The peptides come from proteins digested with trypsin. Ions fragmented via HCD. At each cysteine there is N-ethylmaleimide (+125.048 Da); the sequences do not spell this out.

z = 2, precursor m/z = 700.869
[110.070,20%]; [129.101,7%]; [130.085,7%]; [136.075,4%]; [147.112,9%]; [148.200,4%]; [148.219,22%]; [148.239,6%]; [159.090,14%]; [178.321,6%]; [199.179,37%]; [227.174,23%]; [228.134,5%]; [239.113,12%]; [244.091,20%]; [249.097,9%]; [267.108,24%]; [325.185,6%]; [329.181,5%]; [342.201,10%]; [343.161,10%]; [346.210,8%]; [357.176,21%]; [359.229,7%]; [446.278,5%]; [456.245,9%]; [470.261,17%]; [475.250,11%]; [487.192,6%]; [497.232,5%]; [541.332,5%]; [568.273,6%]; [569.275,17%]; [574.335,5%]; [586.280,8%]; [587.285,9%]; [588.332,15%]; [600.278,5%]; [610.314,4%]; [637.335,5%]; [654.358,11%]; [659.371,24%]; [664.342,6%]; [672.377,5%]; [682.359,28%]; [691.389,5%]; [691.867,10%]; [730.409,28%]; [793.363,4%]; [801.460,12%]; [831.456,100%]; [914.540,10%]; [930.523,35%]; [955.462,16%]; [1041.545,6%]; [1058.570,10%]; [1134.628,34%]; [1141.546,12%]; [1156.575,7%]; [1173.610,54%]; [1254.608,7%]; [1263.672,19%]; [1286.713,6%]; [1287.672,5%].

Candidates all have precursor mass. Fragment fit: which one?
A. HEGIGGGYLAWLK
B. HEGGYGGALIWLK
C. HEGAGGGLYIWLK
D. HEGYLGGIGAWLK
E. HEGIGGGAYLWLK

Candidate D.

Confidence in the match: 99%
Annotation:
- imm(H), 110.070
- y1-H2O, 129.101
- y1-NH3, 130.085
- imm(Y), 136.075
- y1, 147.112
- imm(W), 159.090
- internal LGG, 228.134
- a2, 239.113
- b2-H2O, 249.097
- b2, 267.108
- y3, 446.278
- b4, 487.192
- y5, 574.335
- b5, 600.278
- precursor-H2O++, 691.867
- y8, 801.460
- y9, 914.540
- b10, 955.462
- y11, 1134.628
- b11, 1141.546
- y12, 1263.672